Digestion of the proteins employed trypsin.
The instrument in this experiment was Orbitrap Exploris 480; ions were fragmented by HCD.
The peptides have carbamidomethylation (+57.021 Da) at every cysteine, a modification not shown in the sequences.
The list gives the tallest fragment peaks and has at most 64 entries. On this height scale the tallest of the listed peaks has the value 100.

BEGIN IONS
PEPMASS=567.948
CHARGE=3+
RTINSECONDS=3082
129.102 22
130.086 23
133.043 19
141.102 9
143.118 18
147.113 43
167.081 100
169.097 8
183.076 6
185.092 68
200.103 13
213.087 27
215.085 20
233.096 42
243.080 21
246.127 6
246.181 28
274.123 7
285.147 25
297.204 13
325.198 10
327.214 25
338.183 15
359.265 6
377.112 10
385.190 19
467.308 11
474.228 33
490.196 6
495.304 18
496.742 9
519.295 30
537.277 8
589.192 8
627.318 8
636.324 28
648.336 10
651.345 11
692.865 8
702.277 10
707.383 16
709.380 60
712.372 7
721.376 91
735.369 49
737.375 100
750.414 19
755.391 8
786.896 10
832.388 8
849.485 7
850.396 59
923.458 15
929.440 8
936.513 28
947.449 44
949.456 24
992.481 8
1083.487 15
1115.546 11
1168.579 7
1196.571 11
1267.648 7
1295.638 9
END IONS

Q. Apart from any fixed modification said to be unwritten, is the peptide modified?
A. No reportable modification.

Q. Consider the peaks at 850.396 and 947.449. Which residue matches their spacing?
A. The gap amounts to 97.053; the matching residue is proline (P) at residue mass 97.053.

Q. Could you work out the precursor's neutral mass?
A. In daltons, 1700.822, from (m/z − 1.00728) × 3.

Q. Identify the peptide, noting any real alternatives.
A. EMGIRPAPDSECLVK
Probability correct: 99%
Runners-up: -

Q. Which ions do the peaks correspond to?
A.
147.113,y1
246.181,y2
359.265,y3
519.295,y4
648.336,y5
735.369,y6
850.396,y7
947.449,y8
474.228,y8^2
1115.546,y10
636.324,y11^2
692.865,y12^2
721.376,y13^2
786.896,y14^2
755.391,b7
129.102,y1-18
130.086,y1-17
832.388,y7-18
929.440,y8-18
627.318,y11-18^2
712.372,y13-18^2
243.080,b2-18
285.147,b5-18^2
737.375,b7-18
949.456,b9-18
233.096,a2
141.102,internal PA-28
169.097,internal PA
185.092,internal PD-28
213.087,internal PD
246.127,internal CL-28
274.123,internal CL
325.198,internal RPA
327.214,internal GIR
377.112,internal SEC
490.196,internal SECL
589.192,internal PDSEC
702.277,internal PDSECL
133.043,immonium C(cam)